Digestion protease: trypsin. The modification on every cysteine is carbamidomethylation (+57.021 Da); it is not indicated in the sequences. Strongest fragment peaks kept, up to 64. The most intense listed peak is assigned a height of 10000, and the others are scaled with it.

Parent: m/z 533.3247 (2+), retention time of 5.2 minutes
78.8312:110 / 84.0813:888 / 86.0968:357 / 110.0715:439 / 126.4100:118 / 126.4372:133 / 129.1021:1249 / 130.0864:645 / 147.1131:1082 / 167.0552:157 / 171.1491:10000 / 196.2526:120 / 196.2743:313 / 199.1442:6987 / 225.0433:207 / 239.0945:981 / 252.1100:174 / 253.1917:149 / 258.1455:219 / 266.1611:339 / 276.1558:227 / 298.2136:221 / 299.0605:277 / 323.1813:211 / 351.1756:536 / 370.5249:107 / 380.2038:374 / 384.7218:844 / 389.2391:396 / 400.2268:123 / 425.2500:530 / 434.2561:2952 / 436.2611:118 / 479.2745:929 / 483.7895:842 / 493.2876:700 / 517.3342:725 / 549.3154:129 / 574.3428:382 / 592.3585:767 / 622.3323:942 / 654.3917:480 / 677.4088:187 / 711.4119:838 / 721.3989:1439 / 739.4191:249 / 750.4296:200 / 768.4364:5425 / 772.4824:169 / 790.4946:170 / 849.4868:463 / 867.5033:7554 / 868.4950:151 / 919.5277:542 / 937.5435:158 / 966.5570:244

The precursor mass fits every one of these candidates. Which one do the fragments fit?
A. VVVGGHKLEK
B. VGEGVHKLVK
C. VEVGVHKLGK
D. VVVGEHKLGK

A.

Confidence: 0.99
Explained peaks:
- immonium K-NH3, 84.0813
- immonium L/I, 86.0968
- immonium H, 110.0715
- y(1)-H2O, 129.1021
- y(1)-NH3, 130.0864
- y(1), 147.1131
- a(2), 171.1491
- b(2), 199.1442
- GGH internal, 252.1100
- y(2)-H2O, 258.1455
- HK internal, 266.1611
- y(2), 276.1558
- b(3), 298.2136
- GHK internal, 323.1813
- VGGH internal, 351.1756
- GGHK internal, 380.2038
- y(7)++, 384.7218
- y(3), 389.2391
- y(8)-H2O++, 425.2500
- y(8)++, 434.2561
- y(9)++, 483.7895
- y(4), 517.3342
- b(6), 549.3154
- y(5), 654.3917
- b(7), 677.4088
- y(6), 711.4119
- y(7)-H2O, 750.4296
- y(7), 768.4364
- b(8)-H2O, 772.4824
- b(8), 790.4946
- y(8)-H2O, 849.4868
- y(8), 867.5033
- b(9), 919.5277